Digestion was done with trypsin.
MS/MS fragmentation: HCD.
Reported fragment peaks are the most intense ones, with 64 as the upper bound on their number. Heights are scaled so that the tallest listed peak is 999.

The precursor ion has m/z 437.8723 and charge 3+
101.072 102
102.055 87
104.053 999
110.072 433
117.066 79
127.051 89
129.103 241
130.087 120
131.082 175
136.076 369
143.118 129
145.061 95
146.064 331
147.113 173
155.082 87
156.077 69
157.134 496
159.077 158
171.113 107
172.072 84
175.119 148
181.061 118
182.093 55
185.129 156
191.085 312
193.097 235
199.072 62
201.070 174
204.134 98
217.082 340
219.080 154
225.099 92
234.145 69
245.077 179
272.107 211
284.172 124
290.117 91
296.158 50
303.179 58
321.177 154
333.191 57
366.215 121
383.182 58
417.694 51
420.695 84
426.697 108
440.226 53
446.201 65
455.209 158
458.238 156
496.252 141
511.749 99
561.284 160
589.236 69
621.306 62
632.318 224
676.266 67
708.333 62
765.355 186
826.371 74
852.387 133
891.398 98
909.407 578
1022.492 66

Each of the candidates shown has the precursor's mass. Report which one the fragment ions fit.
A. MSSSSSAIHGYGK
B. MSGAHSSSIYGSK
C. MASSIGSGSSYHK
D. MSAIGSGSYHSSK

The answer is D.

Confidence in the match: very strong
Fragment matches: y1 +K at 147.113, y2 +S at 234.145, y3 +S at 321.177, y4 +H at 458.238, y5 +Y at 621.306, y6 +S at 708.333, y7 +G at 765.355, y7(2+) at 383.182, y8 +S at 852.387, y8(2+) at 426.697, y9 +G at 909.407, y9(2+) at 455.209, y10 +I at 1022.492, y10(2+) at 511.749, b2 +MS at 219.080, b3 +A at 290.117, y1-18 at 129.103, y1-17 at 130.087, y4-18 at 440.226, y8-18(2+) at 417.694, y9-18 at 891.398, y9-18(2+) at 446.201, b2-18 at 201.070, b3-18 at 272.107, a2 at 191.085, internal GS-28 at 117.066, internal GS-18 at 127.051, internal SA-28 at 131.082, internal IG-28 at 143.118, internal GS at 145.061, internal AI-28 at 157.134, internal SA at 159.077, internal IG at 171.113, internal AI at 185.129, internal HS at 225.099, imm. M at 104.053, imm. H at 110.072, imm. Y at 136.076